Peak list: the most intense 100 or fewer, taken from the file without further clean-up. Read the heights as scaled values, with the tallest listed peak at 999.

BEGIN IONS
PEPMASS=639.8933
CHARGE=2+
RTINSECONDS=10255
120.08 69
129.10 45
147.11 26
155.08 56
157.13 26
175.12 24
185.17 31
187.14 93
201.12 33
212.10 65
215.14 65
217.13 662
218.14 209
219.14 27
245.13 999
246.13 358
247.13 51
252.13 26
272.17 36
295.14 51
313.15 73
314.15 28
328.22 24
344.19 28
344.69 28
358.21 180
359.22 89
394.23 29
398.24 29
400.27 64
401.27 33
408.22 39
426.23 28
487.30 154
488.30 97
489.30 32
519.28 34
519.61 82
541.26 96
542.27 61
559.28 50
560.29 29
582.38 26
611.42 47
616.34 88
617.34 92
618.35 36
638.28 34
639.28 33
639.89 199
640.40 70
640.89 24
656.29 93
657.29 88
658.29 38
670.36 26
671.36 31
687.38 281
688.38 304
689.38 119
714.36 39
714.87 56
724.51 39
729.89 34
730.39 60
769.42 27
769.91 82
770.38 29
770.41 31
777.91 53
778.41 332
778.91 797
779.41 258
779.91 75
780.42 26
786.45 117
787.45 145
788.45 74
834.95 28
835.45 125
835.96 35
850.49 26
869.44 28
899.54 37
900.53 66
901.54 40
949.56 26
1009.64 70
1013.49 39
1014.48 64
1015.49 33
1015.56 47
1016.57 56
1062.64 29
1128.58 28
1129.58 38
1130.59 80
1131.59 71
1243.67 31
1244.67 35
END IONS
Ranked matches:
1) [Delta:H(2)C(2)]-DKGDLILIIPR (35%)
Observed mass: 1277.772 Da
Identified fragments:
* 175.12 = y1+
* 252.13 = b2-H2O+
* 272.17 = y2+
* 611.42 = y5+
* 639.89 = precursor++
* 640.40 = precursor++ M+1
* 640.89 = precursor++ M+2
* 724.51 = y6+
* 1009.64 = y9+

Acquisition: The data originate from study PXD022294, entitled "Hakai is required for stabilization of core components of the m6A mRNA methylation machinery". The sample analysed here came from Drosophila melanogaster. Sample conditions: strain: S2R+; material: cells; genotype: control knockdown (lacZ dsRNA). Proteolysis: trypsin. Data were collected with HCD fragmentation on Q Exactive Plus.